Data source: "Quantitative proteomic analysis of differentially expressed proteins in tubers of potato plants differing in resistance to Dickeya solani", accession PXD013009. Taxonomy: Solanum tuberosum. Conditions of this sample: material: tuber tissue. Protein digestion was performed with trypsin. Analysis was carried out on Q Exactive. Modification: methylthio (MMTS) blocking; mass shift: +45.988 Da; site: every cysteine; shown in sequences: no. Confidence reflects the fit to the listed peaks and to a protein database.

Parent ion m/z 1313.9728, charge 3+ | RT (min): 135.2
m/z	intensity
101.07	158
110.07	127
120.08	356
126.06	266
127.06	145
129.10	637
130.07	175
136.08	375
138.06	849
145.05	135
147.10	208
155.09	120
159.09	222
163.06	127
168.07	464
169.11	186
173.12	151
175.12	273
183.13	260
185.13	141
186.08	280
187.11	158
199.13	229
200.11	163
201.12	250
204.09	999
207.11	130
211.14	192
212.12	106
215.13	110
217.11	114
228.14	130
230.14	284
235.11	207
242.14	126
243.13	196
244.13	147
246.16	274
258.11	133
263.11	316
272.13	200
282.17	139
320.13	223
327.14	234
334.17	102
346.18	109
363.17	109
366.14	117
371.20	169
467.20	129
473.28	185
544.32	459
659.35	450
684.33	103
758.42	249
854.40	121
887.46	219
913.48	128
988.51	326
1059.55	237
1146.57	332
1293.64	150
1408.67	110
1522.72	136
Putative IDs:
1. TKPDNPLFGSSLIEYAQIEQWNDFSATEVDANIAR, probability 90%
Modified residues: none
Precursor mass error: +0.1 ppm
Intensity explained: 32%
Bond coverage: 14 of 34
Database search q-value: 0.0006
Annotation: 120.08 = immonium F; 136.08 = immonium Y; 159.09 = immonium W; 175.12 = y1; 246.16 = y2; 363.17 = int(YAQ); 371.20 = y7-NH3++; 473.28 = y4; 544.32 = y5; 659.35 = y6; 758.42 = y7; 887.46 = y8; 913.48 = b8; 988.51 = y9; 1059.55 = y10; 1146.57 = y11; 1293.64 = y12; 1408.67 = y13; 1522.72 = y14